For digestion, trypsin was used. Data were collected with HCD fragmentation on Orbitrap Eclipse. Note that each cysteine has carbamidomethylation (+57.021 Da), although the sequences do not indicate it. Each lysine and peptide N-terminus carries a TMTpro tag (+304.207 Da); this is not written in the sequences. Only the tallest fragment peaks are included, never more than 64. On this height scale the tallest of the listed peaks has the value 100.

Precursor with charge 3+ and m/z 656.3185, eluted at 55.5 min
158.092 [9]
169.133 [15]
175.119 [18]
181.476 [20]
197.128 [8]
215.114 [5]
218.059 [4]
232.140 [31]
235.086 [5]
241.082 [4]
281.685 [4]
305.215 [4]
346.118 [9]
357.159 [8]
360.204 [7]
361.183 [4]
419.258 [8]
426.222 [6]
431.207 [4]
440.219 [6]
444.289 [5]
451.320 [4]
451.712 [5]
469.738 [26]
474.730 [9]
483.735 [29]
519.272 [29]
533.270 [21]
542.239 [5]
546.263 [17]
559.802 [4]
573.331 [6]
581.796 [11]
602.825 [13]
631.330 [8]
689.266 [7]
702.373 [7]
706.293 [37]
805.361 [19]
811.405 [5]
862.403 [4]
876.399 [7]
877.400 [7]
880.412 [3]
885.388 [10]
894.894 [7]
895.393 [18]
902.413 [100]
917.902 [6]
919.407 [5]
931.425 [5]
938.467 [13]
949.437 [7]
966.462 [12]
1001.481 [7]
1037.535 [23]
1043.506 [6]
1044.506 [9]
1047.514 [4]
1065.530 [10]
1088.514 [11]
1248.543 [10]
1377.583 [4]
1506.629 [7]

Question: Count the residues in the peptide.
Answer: The peptide has 14 residues.

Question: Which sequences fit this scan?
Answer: REECSVPVCGQEGR 0.99

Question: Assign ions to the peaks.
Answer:
158.092,y1-NH3
169.133,int VP-CO
175.119,y1
197.128,int VP
215.114,y2-NH3
218.059,int CG
232.140,y2
305.215,cleaved tag
346.118,int CGQ
357.159,int PVC
360.204,b3++
361.183,y3
440.219,b4++
451.712,y8++
474.730,b5-H2O++
483.735,b5++
533.270,b6++
542.239,int PVCGQ
546.263,y5
573.331,b2-NH3
581.796,b7++
631.330,b8++
689.266,y6-NH3
702.373,b3-NH3
706.293,y6
805.361,y7
862.403,b4-NH3
885.388,y8-NH3
902.413,y8
938.467,a5
949.437,b5-NH3
966.462,b5
1001.481,y9
1037.535,a6
1047.514,b6-H2O
1065.530,b6
1088.514,y10
1248.543,y11
1377.583,y12
1506.629,y13

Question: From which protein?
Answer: Prothrombin (F2, P19221, Mus musculus), residues 179 to 192.

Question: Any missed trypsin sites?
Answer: Total missed: 1 (after R1).

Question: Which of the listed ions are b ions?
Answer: b3, b4, b5, b6, b7 and b8.